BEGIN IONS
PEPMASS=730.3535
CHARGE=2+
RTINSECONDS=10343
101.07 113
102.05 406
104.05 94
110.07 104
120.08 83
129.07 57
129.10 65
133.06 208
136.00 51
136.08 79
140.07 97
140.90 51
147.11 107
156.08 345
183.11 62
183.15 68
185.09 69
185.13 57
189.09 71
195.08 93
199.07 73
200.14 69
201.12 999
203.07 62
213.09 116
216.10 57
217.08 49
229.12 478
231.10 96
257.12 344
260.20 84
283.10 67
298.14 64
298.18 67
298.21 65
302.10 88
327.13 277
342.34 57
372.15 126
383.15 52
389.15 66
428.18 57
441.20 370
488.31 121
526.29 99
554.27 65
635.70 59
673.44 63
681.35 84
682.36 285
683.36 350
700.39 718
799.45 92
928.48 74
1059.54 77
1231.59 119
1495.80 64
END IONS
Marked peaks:
* 102.05 = Imm-E
* 104.05 = Imm-M
* 129.10 = y1-18
* 147.11 = y1
* 185.09 = internal PD-28
* 201.12 = a2
* 213.09 = internal PD
* 229.12 = b2
* 260.20 = y2
* 302.10 = internal EGD
* 383.15 = b4-18
* 441.20 = internal Q(+0.98)VPD
* 488.31 = y4
* 683.36 = y6-17
* 700.39 = y6
* 799.45 = y7
* 1059.54 = y9
* 1231.59 = y11
Call: VEGDMQ(+0.98)VPDLDIK
Reliability: 0.99
Calculated mass: 1458.6912 Da | Precursor error: +0.8 ppm | Share of listed intensity explained: 53% | Bonds covered: 7 of 12 | Protein match: Neuroblast differentiation-associated protein AHNAK (AHNAK, Q09666) | Taxon: Homo sapiens | Measured neutral mass: 1458.692 Da | Order not shown by the fragments: V1-E2, G3-D4, M5-Q6, P8-D9, L10-D11

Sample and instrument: Species sampled: Homo sapiens. Conditions of this sample: method: SILAC spike-in standard, Q Exactive LC-MS/MS. enzyme=trypsin. The method of fragmentation was HCD.